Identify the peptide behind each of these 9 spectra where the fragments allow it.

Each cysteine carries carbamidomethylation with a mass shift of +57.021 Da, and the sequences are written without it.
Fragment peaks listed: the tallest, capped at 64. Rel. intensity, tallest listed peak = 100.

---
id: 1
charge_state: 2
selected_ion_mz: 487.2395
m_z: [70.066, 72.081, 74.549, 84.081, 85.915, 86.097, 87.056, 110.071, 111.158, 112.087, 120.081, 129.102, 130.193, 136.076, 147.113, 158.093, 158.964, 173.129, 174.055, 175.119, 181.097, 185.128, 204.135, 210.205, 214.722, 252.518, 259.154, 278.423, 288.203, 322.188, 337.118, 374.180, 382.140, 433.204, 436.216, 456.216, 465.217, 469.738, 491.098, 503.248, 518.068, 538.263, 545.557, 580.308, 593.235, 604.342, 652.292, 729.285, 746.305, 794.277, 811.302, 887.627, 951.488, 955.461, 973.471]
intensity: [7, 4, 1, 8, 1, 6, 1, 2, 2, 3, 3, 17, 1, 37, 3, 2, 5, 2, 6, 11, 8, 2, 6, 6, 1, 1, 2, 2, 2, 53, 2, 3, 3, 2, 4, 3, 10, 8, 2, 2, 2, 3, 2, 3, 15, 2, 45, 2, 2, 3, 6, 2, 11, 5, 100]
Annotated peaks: 72.081 imm(V); 84.081 imm(K-NH3); 112.087 imm(R-NH3); 120.081 imm(F); 158.093 y1-NH3; 175.119 y1; 322.188 y2; 436.216 b4; 538.263 y4; 652.292 b6; 729.285 y6-NH3; 746.305 y6; 973.471 prec
Putative peptide: VKADTDFR, carrying a sodium ion in place of a proton (+21.982 Da) at an undetermined site (90%)
Organism: Candidatus Nitrosocaldus

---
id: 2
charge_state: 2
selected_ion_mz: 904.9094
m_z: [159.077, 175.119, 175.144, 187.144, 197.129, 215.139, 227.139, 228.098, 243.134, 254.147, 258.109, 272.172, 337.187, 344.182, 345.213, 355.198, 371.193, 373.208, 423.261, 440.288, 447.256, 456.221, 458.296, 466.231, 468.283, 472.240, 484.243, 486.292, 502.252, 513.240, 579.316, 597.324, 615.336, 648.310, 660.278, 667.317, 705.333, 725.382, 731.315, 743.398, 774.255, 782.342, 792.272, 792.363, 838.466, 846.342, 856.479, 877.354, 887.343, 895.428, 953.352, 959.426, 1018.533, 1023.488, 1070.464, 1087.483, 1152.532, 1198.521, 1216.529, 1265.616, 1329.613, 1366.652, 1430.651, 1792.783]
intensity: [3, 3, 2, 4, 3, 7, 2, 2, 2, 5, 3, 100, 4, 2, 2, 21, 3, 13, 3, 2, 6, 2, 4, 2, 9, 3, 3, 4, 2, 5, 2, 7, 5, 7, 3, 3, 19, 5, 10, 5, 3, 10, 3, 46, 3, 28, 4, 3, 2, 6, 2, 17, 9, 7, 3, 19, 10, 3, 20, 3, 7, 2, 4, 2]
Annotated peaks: no ion series assigned
Putative peptide: no reliable match

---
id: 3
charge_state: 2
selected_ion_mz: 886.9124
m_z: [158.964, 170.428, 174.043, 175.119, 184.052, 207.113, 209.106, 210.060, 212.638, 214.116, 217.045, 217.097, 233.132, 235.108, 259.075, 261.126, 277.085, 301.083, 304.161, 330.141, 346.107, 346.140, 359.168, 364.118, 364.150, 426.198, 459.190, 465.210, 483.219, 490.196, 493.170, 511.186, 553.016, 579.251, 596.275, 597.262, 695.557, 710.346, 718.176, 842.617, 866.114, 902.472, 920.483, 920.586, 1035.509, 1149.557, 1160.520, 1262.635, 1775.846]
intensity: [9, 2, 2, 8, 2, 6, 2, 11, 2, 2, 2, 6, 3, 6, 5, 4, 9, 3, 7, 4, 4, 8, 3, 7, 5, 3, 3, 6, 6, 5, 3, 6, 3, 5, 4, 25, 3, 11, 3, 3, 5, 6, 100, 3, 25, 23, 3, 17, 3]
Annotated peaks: no ion series assigned
Putative peptide: no reliable match

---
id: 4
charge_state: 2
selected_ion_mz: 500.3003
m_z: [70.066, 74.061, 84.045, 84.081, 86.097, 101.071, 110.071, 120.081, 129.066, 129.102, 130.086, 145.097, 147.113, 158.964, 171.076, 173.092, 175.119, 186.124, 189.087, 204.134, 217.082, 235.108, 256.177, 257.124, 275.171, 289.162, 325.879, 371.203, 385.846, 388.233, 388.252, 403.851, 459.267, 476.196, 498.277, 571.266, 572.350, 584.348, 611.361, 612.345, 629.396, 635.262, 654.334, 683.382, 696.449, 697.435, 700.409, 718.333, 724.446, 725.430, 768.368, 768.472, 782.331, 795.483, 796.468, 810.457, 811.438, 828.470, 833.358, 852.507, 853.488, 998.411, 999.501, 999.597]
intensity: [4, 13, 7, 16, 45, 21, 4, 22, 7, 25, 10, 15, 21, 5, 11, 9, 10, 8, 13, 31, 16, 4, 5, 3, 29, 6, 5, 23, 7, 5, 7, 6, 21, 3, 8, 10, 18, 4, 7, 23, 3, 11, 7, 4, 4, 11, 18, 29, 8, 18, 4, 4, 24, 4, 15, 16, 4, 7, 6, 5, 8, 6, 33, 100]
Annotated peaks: 84.045 imm(Q-NH3); 84.081 imm(K-NH3); 86.097 imm(L/I); 101.071 imm(Q); 129.102 y1-H2O; 130.086 y1-NH3; 147.113 y1; 186.124 y2-H2O; 204.134 y2; 256.177 b2; 275.171 y3; 371.203 b3; 388.252 y4; 584.348 a5; 612.345 b5; 629.396 y6; 697.435 a6; 725.430 b6; 768.472 a7; 796.468 b7; 853.488 b8; 999.597 prec
Putative peptide: RVN[Deamidated]QIIAGK (99%)
Modifications: deamidation on N3; Matched intensity: 51%; Organism: Candidatus Nitrosocaldus

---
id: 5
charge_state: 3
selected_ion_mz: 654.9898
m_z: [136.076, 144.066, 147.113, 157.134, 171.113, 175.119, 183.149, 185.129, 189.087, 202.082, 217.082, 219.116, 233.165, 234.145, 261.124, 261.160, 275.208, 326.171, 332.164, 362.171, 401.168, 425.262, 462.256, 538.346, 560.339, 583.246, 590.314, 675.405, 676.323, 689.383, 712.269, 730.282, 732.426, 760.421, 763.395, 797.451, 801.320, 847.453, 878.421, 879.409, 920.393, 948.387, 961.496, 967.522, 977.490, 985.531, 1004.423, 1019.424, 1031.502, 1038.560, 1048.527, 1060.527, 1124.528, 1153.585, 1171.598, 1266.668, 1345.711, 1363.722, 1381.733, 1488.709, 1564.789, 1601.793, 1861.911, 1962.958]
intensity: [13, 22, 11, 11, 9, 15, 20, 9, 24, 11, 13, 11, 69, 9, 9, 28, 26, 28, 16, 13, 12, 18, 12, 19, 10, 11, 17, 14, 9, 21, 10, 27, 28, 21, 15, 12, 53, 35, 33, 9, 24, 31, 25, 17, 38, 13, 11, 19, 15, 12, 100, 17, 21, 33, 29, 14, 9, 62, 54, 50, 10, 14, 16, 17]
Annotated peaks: 136.076 imm(Y); 171.113 a2; 175.119 y1; 362.171 b3; 425.262 y3; 538.346 y4; 675.405 y5; 676.323 y11^2; 732.426 y6; 847.453 y7; 961.496 y8; 1488.709 y12; 1601.793 y13; 1861.911 y15; 1962.958 prec
Putative peptide: TPYIHFENNN[Deamidated]GHIIHR (98%)
Modifications: deamidation on N10; Matched intensity: 21%; Organism: Candidatus Nitrosocaldus

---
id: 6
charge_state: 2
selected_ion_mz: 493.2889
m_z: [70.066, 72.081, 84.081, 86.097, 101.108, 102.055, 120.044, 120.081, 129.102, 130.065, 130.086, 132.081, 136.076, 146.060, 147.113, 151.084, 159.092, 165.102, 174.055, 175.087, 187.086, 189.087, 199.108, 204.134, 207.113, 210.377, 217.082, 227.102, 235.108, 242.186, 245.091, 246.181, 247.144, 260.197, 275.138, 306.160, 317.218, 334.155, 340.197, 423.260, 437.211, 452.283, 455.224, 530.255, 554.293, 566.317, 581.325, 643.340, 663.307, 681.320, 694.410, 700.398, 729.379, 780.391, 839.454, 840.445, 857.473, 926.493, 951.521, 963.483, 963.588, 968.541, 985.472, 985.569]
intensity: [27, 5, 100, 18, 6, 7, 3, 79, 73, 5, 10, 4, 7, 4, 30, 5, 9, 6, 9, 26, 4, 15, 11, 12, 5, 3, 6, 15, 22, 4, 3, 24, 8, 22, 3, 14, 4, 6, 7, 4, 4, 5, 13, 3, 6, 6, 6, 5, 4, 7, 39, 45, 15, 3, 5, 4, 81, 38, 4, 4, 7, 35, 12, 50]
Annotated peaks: 84.081 imm(K-NH3); 86.097 imm(L/I); 101.108 a1; 129.102 y1-H2O; 130.086 y1-NH3; 136.076 imm(Y); 147.113 y1; 204.134 y2; 275.138 b2-NH3; 317.218 y3; 581.325 y5; 694.410 y6; 840.445 y7-NH3; 857.473 y7; 985.569 prec
Putative peptide: KYIEIIGK, carrying a sodium ion in place of a proton (+21.982 Da) at an undetermined site (90%)
Organism: Candidatus Nitrosocaldus

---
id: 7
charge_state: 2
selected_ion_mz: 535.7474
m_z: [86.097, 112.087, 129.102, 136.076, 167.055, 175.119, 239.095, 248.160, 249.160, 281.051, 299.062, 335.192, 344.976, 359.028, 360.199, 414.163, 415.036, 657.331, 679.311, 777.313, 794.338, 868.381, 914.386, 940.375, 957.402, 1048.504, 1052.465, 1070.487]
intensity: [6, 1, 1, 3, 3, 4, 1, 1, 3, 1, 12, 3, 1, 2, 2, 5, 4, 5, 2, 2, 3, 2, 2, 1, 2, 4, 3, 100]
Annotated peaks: 86.097 imm(L/I); 112.087 imm(R-NH3); 136.076 imm(Y); 175.119 y1; 249.160 a2; 360.199 y3; 414.163 b3; 657.331 y6; 777.313 y7-NH3; 794.338 y7; 940.375 y8-NH3; 957.402 y8; 1070.487 prec
Putative peptide: LYDAPENAR with a sodium ion in place of a proton (+21.982 Da) (unlocalised) (90%)
Organism: Candidatus Nitrosocaldus

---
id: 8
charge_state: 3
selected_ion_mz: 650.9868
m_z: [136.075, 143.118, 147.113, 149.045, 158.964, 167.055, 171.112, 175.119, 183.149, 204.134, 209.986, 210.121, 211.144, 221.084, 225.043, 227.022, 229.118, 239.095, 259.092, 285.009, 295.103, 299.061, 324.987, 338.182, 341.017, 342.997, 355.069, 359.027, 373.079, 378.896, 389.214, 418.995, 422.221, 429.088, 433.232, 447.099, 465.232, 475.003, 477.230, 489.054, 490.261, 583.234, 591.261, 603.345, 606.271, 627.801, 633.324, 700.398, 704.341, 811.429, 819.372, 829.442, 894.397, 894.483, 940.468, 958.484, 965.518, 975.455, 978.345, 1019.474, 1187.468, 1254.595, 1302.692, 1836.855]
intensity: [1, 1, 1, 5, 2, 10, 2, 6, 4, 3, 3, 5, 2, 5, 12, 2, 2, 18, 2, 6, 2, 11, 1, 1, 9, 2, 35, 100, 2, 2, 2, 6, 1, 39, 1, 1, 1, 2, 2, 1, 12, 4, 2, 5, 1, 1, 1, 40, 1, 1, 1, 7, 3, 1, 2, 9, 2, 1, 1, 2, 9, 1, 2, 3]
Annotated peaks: 175.119 y1; 389.214 y3; 490.261 y4; 591.261 b5-H2O; 603.345 y5; 700.398 y6; 704.341 b6-H2O; 811.429 y7-H2O; 819.372 b7-H2O; 829.442 y7; 894.397 b8; 940.468 y8-H2O; 958.484 y8; 975.455 b9-H2O
Putative peptide: EFKGM[Oxidation]LN[Deamidated]GVEEPITVDR (98%)
Modifications: oxidation on M5 and deamidation on N7; Matched intensity: 22%; Organism: Candidatus Nitrosocaldus

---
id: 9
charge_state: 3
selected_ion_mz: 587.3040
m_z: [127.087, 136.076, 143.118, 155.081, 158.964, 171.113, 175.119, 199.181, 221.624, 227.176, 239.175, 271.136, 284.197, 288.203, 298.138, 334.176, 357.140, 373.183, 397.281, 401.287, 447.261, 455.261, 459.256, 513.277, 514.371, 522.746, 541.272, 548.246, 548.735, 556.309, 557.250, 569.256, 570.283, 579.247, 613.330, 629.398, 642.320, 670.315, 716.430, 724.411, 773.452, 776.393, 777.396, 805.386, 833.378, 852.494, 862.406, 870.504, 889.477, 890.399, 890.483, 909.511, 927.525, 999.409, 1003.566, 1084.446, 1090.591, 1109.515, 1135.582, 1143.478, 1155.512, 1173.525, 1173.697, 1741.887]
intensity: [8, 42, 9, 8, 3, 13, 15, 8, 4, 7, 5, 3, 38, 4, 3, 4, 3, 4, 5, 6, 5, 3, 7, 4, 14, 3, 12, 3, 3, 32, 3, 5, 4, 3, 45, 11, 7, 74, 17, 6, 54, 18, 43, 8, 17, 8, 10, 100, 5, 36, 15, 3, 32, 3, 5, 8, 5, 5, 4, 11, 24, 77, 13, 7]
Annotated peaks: 127.087 int GP-CO; 136.076 imm(Y); 155.081 int GP; 175.119 y1; 199.181 int LL-CO; 227.176 int LL; 288.203 y2; 298.138 int PAE; 357.140 int PGSD; 373.183 b3; 401.287 y3; 455.261 y9-H2O^2; 513.277 a5; 514.371 y4; 522.746 b10^2; 541.272 b5; 557.250 b11-H2O^2; 629.398 y5; 642.320 a6; 670.315 b6; 716.430 y6; 773.452 y7; 805.386 a7; 833.378 b7; 852.494 y8-H2O; 862.406 a8; 870.504 y8; 890.399 b8; 909.511 y9-H2O; 927.525 y9; 1090.591 y10
Putative peptide: DRTPAEYGPGSDLLLR (99%)
Modifications: none; Matched intensity: 55%; Organism: Candidatus Nitrosocaldus

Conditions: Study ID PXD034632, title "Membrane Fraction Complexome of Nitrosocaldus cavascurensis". Species of origin: Candidatus Nitrosocaldus cavascurensis. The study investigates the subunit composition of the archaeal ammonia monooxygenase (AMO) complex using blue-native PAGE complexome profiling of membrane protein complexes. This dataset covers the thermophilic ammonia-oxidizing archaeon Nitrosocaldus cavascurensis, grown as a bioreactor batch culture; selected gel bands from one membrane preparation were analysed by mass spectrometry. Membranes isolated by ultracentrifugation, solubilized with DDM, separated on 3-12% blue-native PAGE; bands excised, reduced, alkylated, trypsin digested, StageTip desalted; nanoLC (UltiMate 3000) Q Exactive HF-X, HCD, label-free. The protein sample was treated with trypsin for digestion. Charge deconvolution was applied to those fragments whose charge was readable.